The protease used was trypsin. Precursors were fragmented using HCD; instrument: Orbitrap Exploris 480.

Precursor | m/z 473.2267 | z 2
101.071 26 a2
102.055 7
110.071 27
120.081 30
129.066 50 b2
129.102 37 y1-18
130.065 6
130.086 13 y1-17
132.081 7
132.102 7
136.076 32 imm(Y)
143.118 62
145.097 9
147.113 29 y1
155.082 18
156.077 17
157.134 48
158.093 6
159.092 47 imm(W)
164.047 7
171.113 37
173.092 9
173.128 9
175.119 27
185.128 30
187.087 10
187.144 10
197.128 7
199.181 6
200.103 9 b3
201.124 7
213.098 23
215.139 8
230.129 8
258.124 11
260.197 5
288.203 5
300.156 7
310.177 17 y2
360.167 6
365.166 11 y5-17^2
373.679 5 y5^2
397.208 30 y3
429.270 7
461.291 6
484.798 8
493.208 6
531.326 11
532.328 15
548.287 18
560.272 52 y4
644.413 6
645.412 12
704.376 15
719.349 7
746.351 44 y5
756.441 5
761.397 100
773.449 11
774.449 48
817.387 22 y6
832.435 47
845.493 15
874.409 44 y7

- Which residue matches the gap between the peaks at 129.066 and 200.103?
  The step is 71.037; alanine (A) has residue mass 71.037 and matches it.

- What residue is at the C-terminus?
  K = lysine.

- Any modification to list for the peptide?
  No reportable modification.

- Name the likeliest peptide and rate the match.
  AGAWYSYK 99%

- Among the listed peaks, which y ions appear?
  y1, y2, y3, y4, y5, y6 and y7.

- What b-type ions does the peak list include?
  b2 and b3.

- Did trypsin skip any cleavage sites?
  Missed cleavages: none.

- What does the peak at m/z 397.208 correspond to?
  You are looking at y3 at m/z 397.208, which corresponds to the last 3 residues (SYK), charge 1+.